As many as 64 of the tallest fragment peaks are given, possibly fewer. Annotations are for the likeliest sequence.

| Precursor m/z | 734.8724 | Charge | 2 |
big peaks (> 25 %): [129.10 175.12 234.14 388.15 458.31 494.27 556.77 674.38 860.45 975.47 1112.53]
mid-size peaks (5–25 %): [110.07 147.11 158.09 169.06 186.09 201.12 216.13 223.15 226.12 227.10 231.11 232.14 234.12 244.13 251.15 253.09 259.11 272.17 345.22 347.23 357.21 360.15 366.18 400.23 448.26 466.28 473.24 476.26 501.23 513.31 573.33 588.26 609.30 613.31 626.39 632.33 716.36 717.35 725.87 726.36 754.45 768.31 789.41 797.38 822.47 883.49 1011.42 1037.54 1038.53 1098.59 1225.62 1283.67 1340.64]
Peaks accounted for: 175.12 y(1) | 232.14 y(2) | 345.22 y(3) | 458.31 y(4) | 573.33 y(5) | 674.38 y(6) | 789.41 y(7) | 860.45 y(8) | 975.47 y(9) | 1112.53 y(10) | 556.77 y(10)^2+ | 1225.62 y(11) | 613.31 y(11)^2+ | 1340.64 y(12) | 244.13 b(2) | 357.21 b(3) | 494.27 b(4) | 609.30 b(5) | 158.09 y(1)-NH3 | 226.12 b(2)-H2O | 227.10 b(2)-NH3 | 476.26 b(4)-H2O | 216.13 a(2) | 466.28 a(4) | 725.87 precursor-H2O^2+ | 726.36 precursor-NH3^2+ | 223.15 LH-CO internal | 251.15 LH internal | 253.09 HD internal | 366.18 DLH internal | 110.07 imm(H)
Possible peptides: {"KDLHDAN[Deamidated]TDLIGR": 0.99}
Calculated mass: 1467.7318 Da; Mass error: -1.0 ppm; Species: Homo sapiens; Order not shown by the fragments: none

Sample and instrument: Organism(s): Homo sapiens. Recorded for this sample: clinical group: histologically normal; time: adult; material: retina; extract: basic reversed-phase peptide fractionation; method: basic reversed-phase fractionation, LTQ Orbitrap Elite; fraction: 19. Cleaved with trypsin. Spectra were acquired by HCD fragmentation.